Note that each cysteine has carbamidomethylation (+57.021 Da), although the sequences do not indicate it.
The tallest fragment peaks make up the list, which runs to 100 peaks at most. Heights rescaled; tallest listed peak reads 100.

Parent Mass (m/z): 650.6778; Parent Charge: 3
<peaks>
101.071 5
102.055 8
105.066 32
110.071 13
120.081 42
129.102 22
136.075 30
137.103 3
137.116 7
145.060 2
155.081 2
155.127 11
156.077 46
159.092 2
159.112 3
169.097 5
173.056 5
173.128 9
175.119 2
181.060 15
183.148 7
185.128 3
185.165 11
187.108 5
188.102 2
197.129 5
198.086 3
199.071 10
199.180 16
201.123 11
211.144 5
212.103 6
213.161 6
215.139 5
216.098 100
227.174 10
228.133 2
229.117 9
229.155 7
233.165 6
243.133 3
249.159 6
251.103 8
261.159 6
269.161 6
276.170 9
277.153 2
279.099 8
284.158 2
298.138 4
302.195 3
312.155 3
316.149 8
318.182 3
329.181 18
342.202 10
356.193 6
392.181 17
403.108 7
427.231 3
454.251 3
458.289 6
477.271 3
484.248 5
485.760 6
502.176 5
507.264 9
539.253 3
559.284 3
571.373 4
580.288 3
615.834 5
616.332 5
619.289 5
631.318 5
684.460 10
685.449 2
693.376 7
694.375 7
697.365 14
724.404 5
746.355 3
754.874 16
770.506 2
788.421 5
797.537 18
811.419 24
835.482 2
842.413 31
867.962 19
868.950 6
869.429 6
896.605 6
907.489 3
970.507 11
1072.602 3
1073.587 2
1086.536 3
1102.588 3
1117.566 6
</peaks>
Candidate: SQILDYLFKPNFGASLH - 99%
PTMs: none | Molecular formula: C92H136N22O25 | Precursor error: +3.5 ppm | Matched intensity: 63% | Cleavages seen: 14 of 16 | Residues whose order the peaks leave open: S1-Q2, P10-N11
Fragment ions: 101.071 immonium Q, 110.071 immonium H, 120.081 immonium F, 136.075 immonium Y, 156.077 y1, 173.128 SL-28 internal, 188.102 a2, 198.086 b2-18, 199.071 b2-17, 199.180 IL-28 internal, 201.123 SL internal, 212.103 PN internal, 216.098 b2, 227.174 IL internal, 229.117 LD internal, 233.165 LF-28 internal, 249.159 YL-28 internal, 251.103 DY-28 internal, 261.159 LF internal, 269.161 y2, 276.170 FK internal, 277.153 YL internal, 279.099 DY internal, 312.155 b3-17, 329.181 b3, 342.202 ILD internal, 356.193 y3, 392.181 LDY internal, 427.231 y4, 484.248 y5, 485.760 y9^2+, 539.253 DYLF internal, 615.834 y11^2+, 616.332 y11^2+ 13C, 631.318 y6, 697.365 y12^2+, 754.874 y13^2+, 811.419 y14^2+, 842.413 y8, 867.962 y15^2+, 970.507 y9, 1117.566 y10

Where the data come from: In terms of species, the sample is from Homo sapiens. Sample details: material: prostate tissue (FFPE radical prostatectomy); extract: whole cell protein extract, SAX fractionated; method: Super-SILAC spike-in reference, Q Exactive. Fragmentation | HCD.